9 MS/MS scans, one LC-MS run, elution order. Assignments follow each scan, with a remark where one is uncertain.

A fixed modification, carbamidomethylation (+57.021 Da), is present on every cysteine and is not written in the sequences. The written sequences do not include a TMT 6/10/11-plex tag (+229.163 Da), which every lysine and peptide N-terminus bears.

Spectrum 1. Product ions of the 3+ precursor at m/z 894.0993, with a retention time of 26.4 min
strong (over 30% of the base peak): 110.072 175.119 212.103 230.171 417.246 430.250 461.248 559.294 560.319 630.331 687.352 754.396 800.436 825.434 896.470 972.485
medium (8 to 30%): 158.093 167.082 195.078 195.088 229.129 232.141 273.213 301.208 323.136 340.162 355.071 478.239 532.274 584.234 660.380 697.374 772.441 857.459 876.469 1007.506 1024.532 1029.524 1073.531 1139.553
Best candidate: AEEAGIGDTPNQEDQAAGHVTQGR (99%)
Matched peaks:
687.35 → b5
972.49 → b8
461.25 → y4
559.29 → b3
800.44 → b6
825.43 → y8
230.17 → intact tag
754.40 → y7
175.12 → y1
630.33 → b4
430.25 → b2
896.47 → y9
560.32 → y5
212.10 → int. PN
110.07 → imm(H)
1073.53 → b9
1024.53 → y10
772.44 → a6
857.46 → b7
232.14 → y2
697.37 → y6
340.16 → int. PNQ
301.21 → b1
1007.51 → y10-NH3
195.09 → int. GH
1139.55 → y11
273.21 → a1
158.09 → y1-NH3
584.23 → int. PNQED

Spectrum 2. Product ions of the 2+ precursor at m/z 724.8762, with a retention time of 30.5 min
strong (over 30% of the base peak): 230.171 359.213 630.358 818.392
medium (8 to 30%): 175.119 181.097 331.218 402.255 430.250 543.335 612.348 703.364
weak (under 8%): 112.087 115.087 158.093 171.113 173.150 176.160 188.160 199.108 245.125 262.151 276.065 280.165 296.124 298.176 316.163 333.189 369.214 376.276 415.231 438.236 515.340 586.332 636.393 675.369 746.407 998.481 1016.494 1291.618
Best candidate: EQMEAEVARR picked at isotope +1 (25%); EQ[Deamidated]MEAEVARR (10%); anything else (65%)
The extra dalton could be deamidation or an isotope peak.
Matched peaks for the leading candidate:
630.36 → y5
818.39 → b5
230.17 → intact tag
359.21 → b1
175.12 → y1
331.22 → y2
612.35 → y5-H2O
402.26 → y3
158.09 → y1-NH3
171.11 → int. VA
112.09 → imm(R-NH3)

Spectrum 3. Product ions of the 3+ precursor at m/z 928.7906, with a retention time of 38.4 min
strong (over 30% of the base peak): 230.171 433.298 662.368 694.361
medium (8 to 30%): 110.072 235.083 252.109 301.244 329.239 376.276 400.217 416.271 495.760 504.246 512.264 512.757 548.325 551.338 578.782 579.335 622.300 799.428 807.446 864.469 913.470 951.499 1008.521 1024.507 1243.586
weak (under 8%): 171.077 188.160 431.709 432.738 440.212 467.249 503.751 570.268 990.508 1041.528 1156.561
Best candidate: VSYDLGSGM[Oxidation]TSVVSN[Deamidated]QNHNDGK (98%)
Matched peaks:
433.30 → y2
694.36 → b4
230.17 → intact tag
662.37 → y4
548.33 → y3
110.07 → imm(H)
807.45 → b5
329.24 → b1
512.76 → y7-NH3++
400.22 → y5++
1008.52 → b8
864.47 → b6
376.28 → y1
301.24 → a1
951.50 → b7
416.27 → b2
913.47 → y6
799.43 → y5
252.11 → int. NH
578.78 → y8++
1243.59 → y9
622.30 → y9++
512.26 → y7-H2O++
1024.51 → y7-NH3
579.34 → b3
551.34 → a3
1156.56 → y8
1041.53 → y7
990.51 → b8-H2O
570.27 → y8-NH3++

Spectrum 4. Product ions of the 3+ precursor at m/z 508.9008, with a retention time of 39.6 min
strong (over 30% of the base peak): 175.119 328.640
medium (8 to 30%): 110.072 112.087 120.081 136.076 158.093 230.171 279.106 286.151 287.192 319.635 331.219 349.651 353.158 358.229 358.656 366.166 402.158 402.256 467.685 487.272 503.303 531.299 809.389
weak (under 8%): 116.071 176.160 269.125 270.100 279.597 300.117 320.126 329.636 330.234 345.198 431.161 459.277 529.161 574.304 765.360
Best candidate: TAEYDVAFGER, carrying a calcium ion in place of two protons (+37.947 Da) at an undetermined site (90%)
Matched peaks:
175.12 → y1
349.65 → y6-H2O++
358.66 → y6++
136.08 → imm(Y)
230.17 → intact tag
531.30 → b3
402.26 → b2
331.22 → b1
112.09 → imm(R-NH3)
120.08 → imm(F)
809.39 → b5
158.09 → y1-NH3
503.30 → a3
300.12 → y5-H2O++

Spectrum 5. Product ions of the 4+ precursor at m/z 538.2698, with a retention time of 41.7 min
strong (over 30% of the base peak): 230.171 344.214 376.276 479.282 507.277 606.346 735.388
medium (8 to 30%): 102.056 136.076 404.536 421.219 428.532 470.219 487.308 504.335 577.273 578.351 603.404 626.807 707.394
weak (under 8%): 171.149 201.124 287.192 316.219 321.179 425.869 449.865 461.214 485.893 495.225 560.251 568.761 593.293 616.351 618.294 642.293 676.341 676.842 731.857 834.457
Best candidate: GGYVEVVNM[Oxidation]DAEVQK with a calcium ion in place of two protons (+37.947 Da) (unlocalised) (90%)
Matched peaks:
507.28 → b3
230.17 → intact tag
479.28 → a3
376.28 → y1
606.35 → b4
344.21 → b2
735.39 → b5
102.06 → imm(E)
504.34 → y2
487.31 → y2-NH3
578.35 → a4
136.08 → imm(Y)
470.22 → y6-NH3++
603.40 → y3
707.39 → a5
316.22 → a2
287.19 → b1
834.46 → b6

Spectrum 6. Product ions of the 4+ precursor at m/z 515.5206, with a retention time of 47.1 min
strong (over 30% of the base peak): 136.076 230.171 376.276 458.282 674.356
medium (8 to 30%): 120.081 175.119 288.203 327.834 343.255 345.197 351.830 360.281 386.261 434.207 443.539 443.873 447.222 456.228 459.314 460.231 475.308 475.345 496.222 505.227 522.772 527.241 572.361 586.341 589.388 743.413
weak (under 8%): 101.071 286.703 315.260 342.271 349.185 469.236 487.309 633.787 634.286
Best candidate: LDQTGGVDFQAANVK with a calcium ion in place of two protons (+37.947 Da) (unlocalised) (40%); anything else (60%)
Matched peaks:
230.17 → intact tag
376.28 → y1
458.28 → b2
475.35 → y2
586.34 → b3
343.26 → b1
589.39 → y3
572.36 → y3-NH3
120.08 → imm(F)
315.26 → a1
101.07 → imm(Q)

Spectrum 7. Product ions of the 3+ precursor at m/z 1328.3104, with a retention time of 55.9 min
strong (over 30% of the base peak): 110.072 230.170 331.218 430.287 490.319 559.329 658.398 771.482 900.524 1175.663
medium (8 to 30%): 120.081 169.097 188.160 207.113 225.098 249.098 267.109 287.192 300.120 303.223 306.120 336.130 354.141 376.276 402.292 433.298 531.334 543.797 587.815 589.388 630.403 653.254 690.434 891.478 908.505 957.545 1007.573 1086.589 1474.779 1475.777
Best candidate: TVEVLEGESCSFECVLSHESPSDPAVW[Dioxidation]TVGGK (90%)
Matched peaks:
559.33 → b3
490.32 → y3
658.40 → b4
230.17 → intact tag
1175.66 → y9
900.52 → b6
771.48 → b5
331.22 → b1
110.07 → imm(H)
430.29 → b2
891.48 → y6-NH3
225.10 → int. SH
1086.59 → b8
433.30 → y2
690.43 → y5
589.39 → y4
120.08 → imm(F)
908.51 → y6
376.28 → y1
354.14 → int. SHE
957.55 → b7
303.22 → a1
267.11 → int. HE
531.33 → a3
402.29 → a2
1475.78 → y12 iso1
1474.78 → y12
630.40 → a4
249.10 → int. HE-H2O
336.13 → int. SHE-H2O
300.12 → int. PSD
169.10 → int. PA
1007.57 → y7

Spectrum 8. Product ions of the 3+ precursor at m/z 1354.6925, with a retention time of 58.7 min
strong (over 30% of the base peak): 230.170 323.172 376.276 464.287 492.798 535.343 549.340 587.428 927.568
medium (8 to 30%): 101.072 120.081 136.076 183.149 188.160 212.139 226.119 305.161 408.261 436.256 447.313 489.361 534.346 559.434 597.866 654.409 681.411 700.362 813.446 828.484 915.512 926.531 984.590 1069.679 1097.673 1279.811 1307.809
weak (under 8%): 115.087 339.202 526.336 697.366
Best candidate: KPQN[Deamidated]GIPLPPQIFNEEQYCGDFDSFFSAK (85%); anything else (15%)
Matched peaks:
230.17 → intact tag
587.43 → b1
464.29 → b4++
376.28 → y1
549.34 → b6++
927.57 → b4
492.80 → b5++
323.17 → int. PPQ
534.35 → y3
226.12 → int. PQ
120.08 → imm(F)
1097.67 → b6
436.26 → int. LPPQ
597.87 → b7++
1307.81 → b8
915.51 → y6
447.31 → y2
1069.68 → a6
654.41 → b8++
984.59 → b5
559.43 → a1
681.41 → y4
101.07 → imm(Q)
1279.81 → a8
828.48 → y5
136.08 → imm(Y)
339.20 → int. PQI
697.37 → int. PPQIFN

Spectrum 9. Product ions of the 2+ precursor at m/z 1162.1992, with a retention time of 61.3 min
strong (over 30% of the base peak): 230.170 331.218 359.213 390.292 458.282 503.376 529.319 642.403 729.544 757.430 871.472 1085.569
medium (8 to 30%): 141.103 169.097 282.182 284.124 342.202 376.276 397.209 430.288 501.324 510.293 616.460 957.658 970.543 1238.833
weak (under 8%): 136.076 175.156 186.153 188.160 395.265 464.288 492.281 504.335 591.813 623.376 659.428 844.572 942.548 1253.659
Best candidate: no peptide assigned

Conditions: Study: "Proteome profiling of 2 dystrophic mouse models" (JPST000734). The sample was sourced from Mus musculus. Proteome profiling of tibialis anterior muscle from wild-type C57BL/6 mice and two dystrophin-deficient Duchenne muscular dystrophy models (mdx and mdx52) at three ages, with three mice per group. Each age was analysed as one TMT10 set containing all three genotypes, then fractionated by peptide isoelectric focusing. Recorded for this sample: strain: C57BL/6 background; material: tibialis anterior muscle; health: mixed: healthy and Duchenne muscular dystrophy models; multiplexed genotypes: wild type, mdx, mdx52 (3 mice each); fraction: IEF fraction 25. Proteins were proteolysed with trypsin. Note that the data were acquired on Q Exactive with HCD fragmentation.